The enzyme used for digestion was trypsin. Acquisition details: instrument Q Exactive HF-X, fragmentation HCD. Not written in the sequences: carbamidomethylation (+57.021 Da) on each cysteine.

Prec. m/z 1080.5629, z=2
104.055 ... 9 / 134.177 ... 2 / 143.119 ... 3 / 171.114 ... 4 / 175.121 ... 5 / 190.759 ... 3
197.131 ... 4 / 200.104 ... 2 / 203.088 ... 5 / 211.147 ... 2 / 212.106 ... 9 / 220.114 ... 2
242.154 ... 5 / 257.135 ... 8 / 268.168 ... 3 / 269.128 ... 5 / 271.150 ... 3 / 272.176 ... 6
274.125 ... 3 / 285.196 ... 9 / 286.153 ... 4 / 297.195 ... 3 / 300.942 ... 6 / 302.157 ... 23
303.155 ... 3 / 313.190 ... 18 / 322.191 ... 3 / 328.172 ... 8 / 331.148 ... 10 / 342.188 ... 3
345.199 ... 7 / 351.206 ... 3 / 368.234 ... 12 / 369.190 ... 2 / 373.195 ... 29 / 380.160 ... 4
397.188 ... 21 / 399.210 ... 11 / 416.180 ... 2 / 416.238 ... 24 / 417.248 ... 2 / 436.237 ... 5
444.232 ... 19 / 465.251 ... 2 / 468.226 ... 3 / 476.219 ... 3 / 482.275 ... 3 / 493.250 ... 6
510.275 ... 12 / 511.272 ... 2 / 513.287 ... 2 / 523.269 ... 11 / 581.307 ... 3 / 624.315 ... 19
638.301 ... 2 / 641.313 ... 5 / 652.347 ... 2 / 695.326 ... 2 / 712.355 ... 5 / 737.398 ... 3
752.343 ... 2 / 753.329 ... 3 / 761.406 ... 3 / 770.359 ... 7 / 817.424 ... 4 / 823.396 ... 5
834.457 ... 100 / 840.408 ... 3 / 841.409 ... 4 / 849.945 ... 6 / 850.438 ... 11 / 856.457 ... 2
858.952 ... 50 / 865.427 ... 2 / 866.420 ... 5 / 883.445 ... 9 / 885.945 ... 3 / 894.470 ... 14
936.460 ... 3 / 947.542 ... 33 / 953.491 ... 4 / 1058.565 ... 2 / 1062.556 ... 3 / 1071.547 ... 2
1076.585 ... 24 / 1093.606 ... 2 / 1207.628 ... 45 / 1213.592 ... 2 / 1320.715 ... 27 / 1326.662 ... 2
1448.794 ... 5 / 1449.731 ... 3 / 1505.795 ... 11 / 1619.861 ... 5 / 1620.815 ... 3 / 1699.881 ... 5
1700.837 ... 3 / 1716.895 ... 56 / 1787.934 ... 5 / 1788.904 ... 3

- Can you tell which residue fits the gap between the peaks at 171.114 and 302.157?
  Observed 131.043, residue mass 131.040, matched to methionine (M).

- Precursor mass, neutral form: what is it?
  Neutral mass = 2 × (m/z − 1.00728) = 2159.111 Da.

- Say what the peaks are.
  175.121 → y1
322.191 → y2
436.237 → y3
523.269 → y4
624.315 → y5
737.398 → y6
834.457 → y7
947.542 → y8
1076.585 → y9
1207.628 → y10
1320.715 → y11
1505.795 → y13
1716.895 → y15
858.952 → y15^2
1787.934 → y16
894.470 → y16^2
171.114 → b2
302.157 → b3
373.195 → b4
444.232 → b5
712.355 → b8
840.408 → b9
953.491 → b10
1213.592 → b12
1326.662 → b13
817.424 → y7-17
652.347 → y11-17^2
1699.881 → y15-17
849.945 → y15-18^2
850.438 → y15-17^2
638.301 → b7-17
695.326 → b8-17
1619.861 → b16-18
143.119 → a2
345.199 → a4
416.238 → a5
203.088 → int. MA
211.147 → int. LP
212.106 → int. PN
242.154 → int. QI
269.128 → int. PNG
274.125 → int. MAA
397.188 → int. PNGQ
510.275 → int. PNGQI
641.313 → int. PNGQIM
104.055 → imm. M

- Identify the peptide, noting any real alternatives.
  GLMAAPNGQIMELPITSNFR [0.99]